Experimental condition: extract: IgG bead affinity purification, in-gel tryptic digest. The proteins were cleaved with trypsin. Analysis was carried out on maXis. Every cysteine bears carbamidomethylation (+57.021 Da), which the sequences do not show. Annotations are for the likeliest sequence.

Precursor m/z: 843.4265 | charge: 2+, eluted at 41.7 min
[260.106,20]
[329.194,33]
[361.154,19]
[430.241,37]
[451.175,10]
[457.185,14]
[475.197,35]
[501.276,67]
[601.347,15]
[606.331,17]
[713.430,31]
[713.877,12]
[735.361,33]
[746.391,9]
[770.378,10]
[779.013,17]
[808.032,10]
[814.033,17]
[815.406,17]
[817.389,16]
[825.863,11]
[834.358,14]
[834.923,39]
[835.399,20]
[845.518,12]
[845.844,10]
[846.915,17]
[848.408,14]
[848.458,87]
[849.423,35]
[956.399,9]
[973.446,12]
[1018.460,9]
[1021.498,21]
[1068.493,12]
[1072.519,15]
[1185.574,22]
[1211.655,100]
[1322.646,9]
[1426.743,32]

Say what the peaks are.
m/z 1211.66: y11
m/z 501.28: y5
m/z 430.24: y4
m/z 475.20: b4
m/z 329.19: y3
m/z 1426.74: y13
m/z 713.43: y7
m/z 1185.57: b10
m/z 260.11: b2
m/z 361.15: b3
m/z 606.33: y11++
m/z 457.19: b4-H2O
m/z 1068.49: b9-H2O
m/z 713.88: y13++
m/z 956.40: b8-NH3

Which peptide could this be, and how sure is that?
1. MQTNPCQILVATPGR (99%)

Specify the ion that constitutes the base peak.
m/z 1211.655 is y11: the last 11 residues (PCQILVATPGR), charge 1+.

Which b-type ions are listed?
b2, b3, b4 and b10.

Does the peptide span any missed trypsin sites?
It has none.

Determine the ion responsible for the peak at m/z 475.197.
The signal at m/z 475.197 is annotated b4: the first 4 residues (MQTN), charge 1+.